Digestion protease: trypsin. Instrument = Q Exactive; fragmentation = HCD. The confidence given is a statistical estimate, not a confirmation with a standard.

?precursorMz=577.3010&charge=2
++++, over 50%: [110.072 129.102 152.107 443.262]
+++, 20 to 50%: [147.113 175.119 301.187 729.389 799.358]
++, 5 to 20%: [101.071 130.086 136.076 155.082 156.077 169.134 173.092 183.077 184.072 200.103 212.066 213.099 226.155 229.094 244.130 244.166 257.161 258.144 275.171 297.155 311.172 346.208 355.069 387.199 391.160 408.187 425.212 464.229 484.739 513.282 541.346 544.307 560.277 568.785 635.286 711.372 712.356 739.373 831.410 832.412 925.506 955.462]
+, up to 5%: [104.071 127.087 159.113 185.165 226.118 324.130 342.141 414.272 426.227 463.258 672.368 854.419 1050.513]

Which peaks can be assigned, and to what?
y4	443.262
y1-H2O	129.102
y7	729.389
y1	147.113
y5	544.307
b3	425.212
b3-NH3	408.187
y1-NH3	130.086
int PAQ	297.155
b2	229.094
y8	925.506
y2-NH3	258.144
b2-NH3	212.066
y2	275.171
imm Q	101.071
y2-H2O	257.161
y3	346.208
y7-NH3	712.356
precursor-NH3 2+	568.785
b4-H2O	464.229
y7-H2O	711.372
y6	672.368
y8 2+	463.258

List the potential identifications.
NNK(+68.03)GQTPAQK (99%)

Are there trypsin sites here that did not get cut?
No site was missed.

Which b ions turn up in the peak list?
b2 and b3.

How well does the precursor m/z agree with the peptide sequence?
The m/z calculates to 577.3016, so the error is -1.1 ppm.